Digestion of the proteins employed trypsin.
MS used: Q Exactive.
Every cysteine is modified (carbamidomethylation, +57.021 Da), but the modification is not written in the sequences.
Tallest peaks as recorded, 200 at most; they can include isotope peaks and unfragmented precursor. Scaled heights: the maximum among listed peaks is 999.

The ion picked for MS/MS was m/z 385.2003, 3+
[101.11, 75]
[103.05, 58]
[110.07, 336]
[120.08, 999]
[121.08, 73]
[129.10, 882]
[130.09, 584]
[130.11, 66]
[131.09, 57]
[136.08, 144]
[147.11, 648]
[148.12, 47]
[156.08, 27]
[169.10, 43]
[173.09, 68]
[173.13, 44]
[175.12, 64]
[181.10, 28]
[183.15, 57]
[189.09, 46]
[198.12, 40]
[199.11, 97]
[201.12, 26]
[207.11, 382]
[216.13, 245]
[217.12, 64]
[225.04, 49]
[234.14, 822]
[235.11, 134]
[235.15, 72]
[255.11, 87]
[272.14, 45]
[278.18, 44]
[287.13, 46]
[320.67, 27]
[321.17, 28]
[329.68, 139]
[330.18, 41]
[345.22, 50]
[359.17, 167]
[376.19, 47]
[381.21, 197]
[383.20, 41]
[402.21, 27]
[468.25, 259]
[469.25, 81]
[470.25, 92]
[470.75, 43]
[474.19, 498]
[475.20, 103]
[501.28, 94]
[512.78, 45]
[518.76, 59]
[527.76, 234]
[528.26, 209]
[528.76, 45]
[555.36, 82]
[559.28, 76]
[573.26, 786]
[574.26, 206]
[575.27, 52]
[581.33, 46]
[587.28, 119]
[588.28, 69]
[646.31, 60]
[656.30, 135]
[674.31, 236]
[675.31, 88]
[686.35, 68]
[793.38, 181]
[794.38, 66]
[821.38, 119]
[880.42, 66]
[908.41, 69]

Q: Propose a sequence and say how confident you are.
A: VDRSDLSFSK
Conf.: 99%

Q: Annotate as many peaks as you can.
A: imm K 101.11, imm F 120.08, imm F+i 121.08, y1-H2O 129.10, y1-NH3 130.09, y1-H2O+i 130.11, y1-NH3+i 131.09, y1 147.11, y1+i 148.12, int(LS-CO) 173.13, int(LS) 201.12, int(SF-CO) 207.11, y2-H2O 216.13, y2-NH3 217.12, y2 234.14, int(SF) 235.11, y2+i 235.15, int(DR) 272.14, b5(2+) 287.13, int(DRS) 359.17, y3 381.21, y4 468.25, y4+i 469.25, y8(2+) 470.25, y8(2+)+i 470.75, int(DRSD) 474.19, int(DRSD)+i 475.20, y9-H2O(2+) 518.76, y9(2+) 527.76, y9(2+)+i 528.26, y9(2+)+2i 528.76, b5 573.26, b5+i 574.26, b5+2i 575.27, y5 581.33, b6 686.35

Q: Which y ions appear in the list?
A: y1, y2, y3, y4, y5, y8 and y9.

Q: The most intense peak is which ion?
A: The peak at m/z 120.08 is assigned to imm F, which represents the immonium ion of phenylalanine.

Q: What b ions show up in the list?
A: b5 and b6.

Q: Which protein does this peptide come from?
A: Beta-2-microglobulin (B2M, P30441), residues 68 to 77.